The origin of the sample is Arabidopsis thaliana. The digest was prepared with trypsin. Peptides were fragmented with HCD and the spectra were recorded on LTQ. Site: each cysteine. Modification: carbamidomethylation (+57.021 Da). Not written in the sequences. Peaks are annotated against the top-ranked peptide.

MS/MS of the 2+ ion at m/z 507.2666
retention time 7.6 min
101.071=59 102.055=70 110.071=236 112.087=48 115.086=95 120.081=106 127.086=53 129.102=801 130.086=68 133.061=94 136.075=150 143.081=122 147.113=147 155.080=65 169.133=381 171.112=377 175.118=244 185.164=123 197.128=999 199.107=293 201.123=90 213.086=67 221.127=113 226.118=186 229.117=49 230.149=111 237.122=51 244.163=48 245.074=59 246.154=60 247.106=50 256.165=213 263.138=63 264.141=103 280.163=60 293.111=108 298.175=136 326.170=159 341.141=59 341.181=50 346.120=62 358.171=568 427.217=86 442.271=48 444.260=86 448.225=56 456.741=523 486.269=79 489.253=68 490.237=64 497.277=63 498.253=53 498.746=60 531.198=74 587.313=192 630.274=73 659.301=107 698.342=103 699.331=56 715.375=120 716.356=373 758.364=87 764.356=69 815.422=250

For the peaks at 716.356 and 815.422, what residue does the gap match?
A difference of 99.066 is observed; it matches valine (V), residue mass 99.068.

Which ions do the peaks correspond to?
133.061 -> y1 +N, 358.171 -> y3 +PQ, 486.269 -> y4 +K, 587.313 -> y5 +T, 716.356 -> y6 +E, 815.422 -> y7 +V, 456.741 -> y8²⁺ +P, 199.107 -> b2 +TP, 298.175 -> b3 +V, 427.217 -> b4 +E, 341.141 -> y3-NH3, 698.342 -> y6-H2O, 699.331 -> y6-NH3, 448.225 -> y8-NH3²⁺, 280.163 -> b3-H2O, 171.112 -> a2, 326.170 -> PVE internal, 101.071 -> imm(Q), 102.055 -> imm(E)

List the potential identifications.
TPVETKPQN, probability 99%

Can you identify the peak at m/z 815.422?
The ion y7 gives the peak at m/z 815.422; it corresponds to the last 7 residues (VETKPQN), charge 1+.